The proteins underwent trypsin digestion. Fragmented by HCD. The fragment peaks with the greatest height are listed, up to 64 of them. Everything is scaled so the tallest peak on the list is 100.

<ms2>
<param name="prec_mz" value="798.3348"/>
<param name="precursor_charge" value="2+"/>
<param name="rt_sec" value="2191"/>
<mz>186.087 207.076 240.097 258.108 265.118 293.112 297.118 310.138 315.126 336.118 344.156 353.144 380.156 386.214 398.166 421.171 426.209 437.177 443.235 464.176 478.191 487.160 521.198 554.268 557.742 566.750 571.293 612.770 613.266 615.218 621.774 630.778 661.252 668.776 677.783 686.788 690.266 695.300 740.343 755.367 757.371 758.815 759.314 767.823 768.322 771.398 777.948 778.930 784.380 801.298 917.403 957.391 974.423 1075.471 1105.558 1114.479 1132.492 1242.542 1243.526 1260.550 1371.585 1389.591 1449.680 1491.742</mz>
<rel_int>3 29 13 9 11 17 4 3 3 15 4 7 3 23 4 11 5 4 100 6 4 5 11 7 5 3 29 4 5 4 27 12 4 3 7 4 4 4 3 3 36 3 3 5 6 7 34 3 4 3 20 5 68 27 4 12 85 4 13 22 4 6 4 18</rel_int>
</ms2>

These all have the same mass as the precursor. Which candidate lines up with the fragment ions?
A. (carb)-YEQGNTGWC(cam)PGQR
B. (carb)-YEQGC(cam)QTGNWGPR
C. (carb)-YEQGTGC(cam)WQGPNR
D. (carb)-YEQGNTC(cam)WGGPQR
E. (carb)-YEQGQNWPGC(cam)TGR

C ((carb)-YEQGTGC(cam)WQGPNR).

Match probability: 99%
Identified fragments: {"386.214": "y3+", "443.235": "y4+", "571.293": "y5+", "757.371": "y6+", "917.403": "y7+", "974.423": "y8+", "1075.471": "y9+", "1132.492": "y10+", "566.750": "y10++", "1260.550": "y11+", "630.778": "y11++", "1389.591": "y12+", "695.300": "y12++", "207.076": "b1+", "336.118": "b2+", "464.176": "b3+", "521.198": "b4+", "426.209": "y4-NH3+", "554.268": "y5-NH3+", "740.343": "y6-NH3+", "957.391": "y8-NH3+", "1114.479": "y10-H2O+", "557.742": "y10-H2O++", "1242.542": "y11-H2O+", "1243.526": "y11-NH3+", "621.774": "y11-H2O++", "1371.585": "y12-H2O+", "686.788": "y12-NH3++", "661.252": "b6-H2O+", "186.087": "int. QG", "240.097": "int. EQ-H2O", "258.108": "int. EQ", "297.118": "int. EQG-H2O", "315.126": "int. EQG", "344.156": "int. QGTG"}